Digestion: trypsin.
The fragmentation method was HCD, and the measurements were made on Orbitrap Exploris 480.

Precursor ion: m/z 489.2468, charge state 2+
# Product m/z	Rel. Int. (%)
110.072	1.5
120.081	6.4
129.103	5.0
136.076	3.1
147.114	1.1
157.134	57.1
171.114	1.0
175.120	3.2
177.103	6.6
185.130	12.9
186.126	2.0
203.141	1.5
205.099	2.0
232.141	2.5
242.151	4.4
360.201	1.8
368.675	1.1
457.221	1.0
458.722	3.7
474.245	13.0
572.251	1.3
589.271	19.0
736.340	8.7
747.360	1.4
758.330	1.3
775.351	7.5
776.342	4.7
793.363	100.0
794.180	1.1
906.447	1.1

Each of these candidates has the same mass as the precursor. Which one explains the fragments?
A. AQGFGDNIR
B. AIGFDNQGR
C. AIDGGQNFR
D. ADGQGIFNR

Choice B, AIGFDNQGR. The b and y ions that match come to 2 for A, 11 for B, 4 for C and 2 for D.

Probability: 99%
Fragment assignments: 175.120 y1 | 232.141 y2 | 360.201 y3 | 474.245 y4 | 589.271 y5 | 736.340 y6 | 368.675 y6^2 | 793.363 y7 | 906.447 y8 | 185.130 b2 | 242.151 b3 | 457.221 y4-17 | 572.251 y5-17 | 775.351 y7-18 | 776.342 y7-17 | 157.134 a2 | 171.114 int IG | 177.103 int GF-28 | 205.099 int GF | 120.081 immonium F